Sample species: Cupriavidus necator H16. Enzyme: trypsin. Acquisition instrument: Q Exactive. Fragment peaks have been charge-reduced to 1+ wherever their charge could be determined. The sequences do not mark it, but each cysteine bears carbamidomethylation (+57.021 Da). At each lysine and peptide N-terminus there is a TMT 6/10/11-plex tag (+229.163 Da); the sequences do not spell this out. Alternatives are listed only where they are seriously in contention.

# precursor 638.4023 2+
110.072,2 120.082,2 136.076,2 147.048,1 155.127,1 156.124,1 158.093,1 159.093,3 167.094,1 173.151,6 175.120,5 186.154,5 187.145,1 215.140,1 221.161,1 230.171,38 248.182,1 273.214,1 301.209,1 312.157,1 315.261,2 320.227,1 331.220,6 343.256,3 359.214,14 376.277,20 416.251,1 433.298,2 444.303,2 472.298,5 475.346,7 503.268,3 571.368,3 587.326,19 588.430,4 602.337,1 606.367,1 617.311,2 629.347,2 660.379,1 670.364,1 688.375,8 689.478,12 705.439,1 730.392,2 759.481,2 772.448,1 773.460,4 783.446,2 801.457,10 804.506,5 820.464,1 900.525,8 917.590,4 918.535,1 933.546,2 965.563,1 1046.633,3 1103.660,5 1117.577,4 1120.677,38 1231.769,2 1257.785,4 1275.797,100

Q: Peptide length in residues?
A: Residues: 7.

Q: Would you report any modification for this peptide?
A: No, none to report.

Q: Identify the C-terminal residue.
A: It is lysine (K).

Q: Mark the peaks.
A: {"376.277": "y1 +K", "475.346": "y2 +V", "588.430": "y3 +L", "689.478": "y4 +T", "804.506": "y5 +D", "917.590": "y6 +L", "359.214": "b1 +E", "472.298": "b2 +L", "587.326": "b3 +D", "688.375": "b4 +T", "801.457": "b5 +L", "900.525": "b6 +V", "670.364": "b4-18", "783.446": "b5-18", "331.220": "a1", "444.303": "a2", "660.379": "a4", "773.460": "a5", "1275.797": "prec", "230.171": "intact tag"}

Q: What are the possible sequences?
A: ELDTLVK
P(correct): 99%
Runners-up: nothing close

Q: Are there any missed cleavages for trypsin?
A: Zero missed sites.

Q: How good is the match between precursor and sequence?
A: Against the calculated m/z of 638.3999, the error is +3.8 ppm.

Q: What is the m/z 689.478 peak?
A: Ion: y4. m/z: 689.478. Corresponds to the last 4 residues (TLVK), charge 1+.

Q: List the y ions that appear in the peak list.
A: y1, y2, y3, y4, y5 and y6.